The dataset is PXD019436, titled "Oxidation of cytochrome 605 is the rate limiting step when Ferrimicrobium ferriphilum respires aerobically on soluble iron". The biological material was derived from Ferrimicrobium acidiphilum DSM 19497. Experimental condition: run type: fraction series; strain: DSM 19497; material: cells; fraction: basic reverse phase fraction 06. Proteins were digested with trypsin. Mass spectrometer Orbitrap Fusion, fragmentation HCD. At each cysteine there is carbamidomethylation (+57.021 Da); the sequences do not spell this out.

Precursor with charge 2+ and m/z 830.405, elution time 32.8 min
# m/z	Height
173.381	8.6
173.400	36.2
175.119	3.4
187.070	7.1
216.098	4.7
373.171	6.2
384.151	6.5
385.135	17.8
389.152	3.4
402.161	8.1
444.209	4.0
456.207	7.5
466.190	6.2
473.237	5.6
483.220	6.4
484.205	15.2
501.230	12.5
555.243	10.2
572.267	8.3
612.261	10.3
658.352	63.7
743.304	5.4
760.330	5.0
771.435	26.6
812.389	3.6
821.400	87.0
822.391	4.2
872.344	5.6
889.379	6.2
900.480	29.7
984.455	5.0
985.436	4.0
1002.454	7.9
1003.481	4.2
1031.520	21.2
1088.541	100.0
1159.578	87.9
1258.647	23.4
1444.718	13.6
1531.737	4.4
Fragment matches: 175.119 (y(1) +R); 658.352 (y(6)); 771.435 (y(7) +L); 900.480 (y(8) +E); 1031.520 (y(9) +M); 1088.541 (y(10) +G); 1159.578 (y(11) +A); 1258.647 (y(12) +V); 1444.718 (y(14) +GE); 1531.737 (y(15) +S); 216.098 (b(2) +QS); 402.161 (b(4) +GE); 501.230 (b(5) +V); 572.267 (b(6) +A); 760.330 (b(8) +GM); 889.379 (b(9) +E); 1002.454 (b(10) +L); 384.151 (b(4)-H2O); 385.135 (b(4)-NH3); 483.220 (b(5)-H2O); 484.205 (b(5)-NH3); 555.243 (b(6)-NH3); 612.261 (b(7)-NH3); 743.304 (b(8)-NH3); 872.344 (b(9)-NH3); 985.436 (b(10)-NH3); 473.237 (a(5)); 821.400 (parent-H2O^2+); 187.070 (int. GE); 373.171 (int. SGEV); 389.152 (int. AGME)
Candidates, best first:
#1 QSGEVAGMELPSGLER 99%
Monoisotopic mass: 1658.7934 Da; Explained intensity: 89%; Protein match: phosphoribosylaminoimidazolesuccinocarboxamide synthase (purC1, A0A0D8FWD6); Stretches of unproven order: G3-E4, P11-E15